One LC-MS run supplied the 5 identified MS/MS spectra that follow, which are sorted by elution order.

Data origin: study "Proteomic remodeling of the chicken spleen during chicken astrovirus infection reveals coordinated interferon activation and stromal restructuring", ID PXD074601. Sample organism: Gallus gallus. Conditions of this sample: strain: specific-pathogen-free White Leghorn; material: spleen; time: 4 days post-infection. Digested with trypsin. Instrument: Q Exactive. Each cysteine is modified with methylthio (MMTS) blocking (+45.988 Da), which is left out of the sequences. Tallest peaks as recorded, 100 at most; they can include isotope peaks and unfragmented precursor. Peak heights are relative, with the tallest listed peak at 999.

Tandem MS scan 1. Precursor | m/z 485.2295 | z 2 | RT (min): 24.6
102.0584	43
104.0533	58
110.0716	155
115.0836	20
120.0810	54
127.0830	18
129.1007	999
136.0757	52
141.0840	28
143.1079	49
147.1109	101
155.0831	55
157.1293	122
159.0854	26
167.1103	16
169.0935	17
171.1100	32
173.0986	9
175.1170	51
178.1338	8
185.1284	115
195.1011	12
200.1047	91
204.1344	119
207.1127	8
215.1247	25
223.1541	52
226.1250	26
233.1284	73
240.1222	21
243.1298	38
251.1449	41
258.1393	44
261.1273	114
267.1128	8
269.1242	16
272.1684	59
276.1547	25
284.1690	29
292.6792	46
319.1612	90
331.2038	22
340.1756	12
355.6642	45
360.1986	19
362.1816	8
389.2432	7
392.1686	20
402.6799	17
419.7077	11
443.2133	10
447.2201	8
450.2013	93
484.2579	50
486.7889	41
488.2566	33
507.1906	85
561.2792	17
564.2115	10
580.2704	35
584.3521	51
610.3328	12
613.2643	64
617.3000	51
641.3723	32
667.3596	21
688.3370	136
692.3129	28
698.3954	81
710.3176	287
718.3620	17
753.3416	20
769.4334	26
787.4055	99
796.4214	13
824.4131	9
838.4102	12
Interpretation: MKPYMDGK, 0.99
Organism: Gallus gallus
Termini: one end was not made by the enzyme
Order not fixed by the main ion series: none
Assigned peaks: imm. M at 104.0533; y1-H2O at 129.1007; imm. Y at 136.0757; y1 at 147.1109; y2 at 204.1344; y3 at 319.1612; y6^2 at 355.6642; y7^2 at 419.7077; y4 at 450.2013; int. PYMD at 507.1906; int. PYMDG at 564.2115; y5 at 613.2643; y6-H2O at 692.3129; y6 at 710.3176; y7 at 838.4102

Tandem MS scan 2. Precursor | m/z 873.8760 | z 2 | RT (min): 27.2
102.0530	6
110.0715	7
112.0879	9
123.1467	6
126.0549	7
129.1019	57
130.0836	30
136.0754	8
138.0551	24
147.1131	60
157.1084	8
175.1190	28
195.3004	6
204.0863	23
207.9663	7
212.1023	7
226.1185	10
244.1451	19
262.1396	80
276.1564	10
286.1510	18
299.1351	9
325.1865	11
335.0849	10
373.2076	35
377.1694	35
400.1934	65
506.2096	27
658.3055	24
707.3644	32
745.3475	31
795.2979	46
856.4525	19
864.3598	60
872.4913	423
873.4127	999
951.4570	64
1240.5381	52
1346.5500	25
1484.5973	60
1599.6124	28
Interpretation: RENPPIEDSSDEDDK with an M+1 precursor, 0.99
Order not fixed by the main ion series: R1-E2, P4-D8, S9-D11
Assigned peaks: imm. R-NH3 at 112.0879; y1-H2O at 129.1019; y1-NH3 at 130.0836; y1 at 147.1131; int. NP at 212.1023; y2 at 262.1396; b2 at 286.1510; y3 at 377.1694; b3 at 400.1934; y4 at 506.2096; y7 at 795.2979; prec-H2O^2 at 864.3598; b8 at 951.4570; b11 at 1240.5381; y12 at 1346.5500; b13 at 1484.5973; b14 at 1599.6124

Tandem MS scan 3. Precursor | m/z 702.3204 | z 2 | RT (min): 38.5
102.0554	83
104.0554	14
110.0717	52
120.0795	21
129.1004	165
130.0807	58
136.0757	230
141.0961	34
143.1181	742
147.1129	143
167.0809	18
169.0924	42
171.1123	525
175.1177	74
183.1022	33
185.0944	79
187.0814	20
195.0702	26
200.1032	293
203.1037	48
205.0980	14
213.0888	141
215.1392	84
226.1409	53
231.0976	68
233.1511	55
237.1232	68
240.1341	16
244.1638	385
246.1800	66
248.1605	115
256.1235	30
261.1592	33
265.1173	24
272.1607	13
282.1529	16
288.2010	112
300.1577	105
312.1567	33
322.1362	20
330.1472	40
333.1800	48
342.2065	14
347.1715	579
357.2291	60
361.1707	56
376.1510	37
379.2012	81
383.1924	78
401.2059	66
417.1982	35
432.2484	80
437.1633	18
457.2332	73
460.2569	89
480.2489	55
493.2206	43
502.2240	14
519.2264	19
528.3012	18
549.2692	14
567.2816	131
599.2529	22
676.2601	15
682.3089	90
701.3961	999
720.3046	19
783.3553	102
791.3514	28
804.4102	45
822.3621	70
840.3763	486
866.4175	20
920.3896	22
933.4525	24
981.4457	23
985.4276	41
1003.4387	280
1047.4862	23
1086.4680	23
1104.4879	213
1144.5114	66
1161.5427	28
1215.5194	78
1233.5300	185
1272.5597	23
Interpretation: AVETYGTDSTMTK, 0.99
Organism: Gallus gallus
Termini: one end was not made by the enzyme
Order not fixed by the main ion series: A1-V2
Assigned peaks: imm. E at 102.0554; imm. Y at 136.0757; a2 at 143.1181; y1 at 147.1129; b2 at 171.1123; int. ET-CO at 203.1037; int. ET-H2O at 213.0888; int. ET at 231.0976; int. TY-CO at 237.1232; y2 at 248.1605; int. TY at 265.1173; a3 at 272.1607; b3 at 300.1577; y3 at 379.2012; b4-H2O at 383.1924; b4 at 401.2059; y4 at 480.2489; y9-H2O^2 at 493.2206; y9^2 at 502.2240; y5-H2O at 549.2692; y5 at 567.2816; y6 at 682.3089; y7 at 783.3553; y8-H2O at 822.3621; y8 at 840.3763; y9-H2O at 985.4276; y9 at 1003.4387; y10-H2O at 1086.4680; y10 at 1104.4879; y11-H2O at 1215.5194; y11 at 1233.5300

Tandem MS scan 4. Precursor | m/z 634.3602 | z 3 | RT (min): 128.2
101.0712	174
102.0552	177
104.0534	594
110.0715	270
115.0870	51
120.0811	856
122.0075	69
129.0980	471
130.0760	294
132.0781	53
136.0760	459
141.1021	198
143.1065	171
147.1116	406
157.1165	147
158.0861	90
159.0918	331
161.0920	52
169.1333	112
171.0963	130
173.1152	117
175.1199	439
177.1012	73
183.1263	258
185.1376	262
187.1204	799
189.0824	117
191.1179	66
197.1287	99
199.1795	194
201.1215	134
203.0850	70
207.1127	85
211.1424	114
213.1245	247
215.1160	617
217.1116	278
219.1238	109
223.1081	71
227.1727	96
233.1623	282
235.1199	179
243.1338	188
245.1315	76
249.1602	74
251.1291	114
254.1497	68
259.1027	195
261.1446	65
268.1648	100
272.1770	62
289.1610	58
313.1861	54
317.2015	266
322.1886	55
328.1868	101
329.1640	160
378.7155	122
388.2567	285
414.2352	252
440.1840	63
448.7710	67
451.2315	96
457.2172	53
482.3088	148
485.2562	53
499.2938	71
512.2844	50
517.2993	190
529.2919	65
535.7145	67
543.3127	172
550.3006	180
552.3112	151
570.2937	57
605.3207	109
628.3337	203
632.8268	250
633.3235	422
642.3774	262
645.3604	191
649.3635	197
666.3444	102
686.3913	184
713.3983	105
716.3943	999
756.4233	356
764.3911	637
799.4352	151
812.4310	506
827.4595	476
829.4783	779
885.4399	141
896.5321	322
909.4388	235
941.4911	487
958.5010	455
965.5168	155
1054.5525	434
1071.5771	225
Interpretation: KEATLVNAMLLAQEAGLK with an M+1 precursor, 0.99
Organism: Gallus gallus
Order not fixed by the main ion series: K1-L5, A15-L17
Assigned peaks: imm. Q at 101.0712; imm. E at 102.0552; imm. M at 104.0534; y1 at 147.1116; b6-NH3^2 at 313.1861; b7^2 at 378.7155; y4 at 388.2567; b8^2 at 414.2352; y5-H2O at 499.2938; y5 at 517.2993; b5 at 543.3127; y6-NH3 at 628.3337; b6 at 642.3774; y6 at 645.3604; y7 at 716.3943; b7 at 756.4233; b16-NH3^2 at 812.4310; b8 at 827.4595; y8 at 829.4783; b9-NH3 at 941.4911; b9 at 958.5010; b10-NH3 at 1054.5525; b10 at 1071.5771

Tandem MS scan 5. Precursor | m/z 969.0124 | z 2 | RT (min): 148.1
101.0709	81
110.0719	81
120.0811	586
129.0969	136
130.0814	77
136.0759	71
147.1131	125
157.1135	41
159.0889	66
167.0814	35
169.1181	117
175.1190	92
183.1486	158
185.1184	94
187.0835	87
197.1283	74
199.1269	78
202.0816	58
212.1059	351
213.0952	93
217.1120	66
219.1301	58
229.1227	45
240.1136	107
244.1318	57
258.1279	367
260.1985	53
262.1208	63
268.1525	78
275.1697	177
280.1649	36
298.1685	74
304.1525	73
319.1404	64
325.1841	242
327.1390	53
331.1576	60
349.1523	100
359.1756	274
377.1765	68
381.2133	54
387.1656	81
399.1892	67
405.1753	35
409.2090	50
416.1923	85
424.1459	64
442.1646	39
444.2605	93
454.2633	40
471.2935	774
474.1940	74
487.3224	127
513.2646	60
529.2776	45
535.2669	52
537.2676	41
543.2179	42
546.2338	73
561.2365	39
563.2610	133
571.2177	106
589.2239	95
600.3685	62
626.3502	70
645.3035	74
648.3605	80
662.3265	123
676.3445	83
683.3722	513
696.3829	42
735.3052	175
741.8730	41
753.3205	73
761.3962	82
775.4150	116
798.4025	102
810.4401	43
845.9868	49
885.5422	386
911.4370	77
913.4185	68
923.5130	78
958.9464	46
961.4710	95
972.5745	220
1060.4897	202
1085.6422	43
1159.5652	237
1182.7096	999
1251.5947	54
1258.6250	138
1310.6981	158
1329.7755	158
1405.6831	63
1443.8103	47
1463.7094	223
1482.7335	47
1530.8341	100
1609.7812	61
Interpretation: EGAFSNFPLSPSTINLLK with an M+2 precursor, 0.99
Organism: Gallus gallus
Order not fixed by the main ion series: E1-F4, P11-I14, N15-L16
Assigned peaks: imm. F at 120.0811; y1 at 147.1131; y2 at 260.1985; int. FSN at 349.1523; b4-H2O at 387.1656; b4 at 405.1753; b5-H2O at 474.1940; y4 at 487.3224; int. PSTIN at 513.2646; b6-NH3 at 589.2239; int. PSTINL at 626.3502; b7-H2O at 735.3052; b7 at 753.3205; y8 at 885.5422; y9 at 972.5745; y10 at 1085.6422; y11 at 1182.7096; y12 at 1329.7755; y13 at 1443.8103; y14 at 1530.8341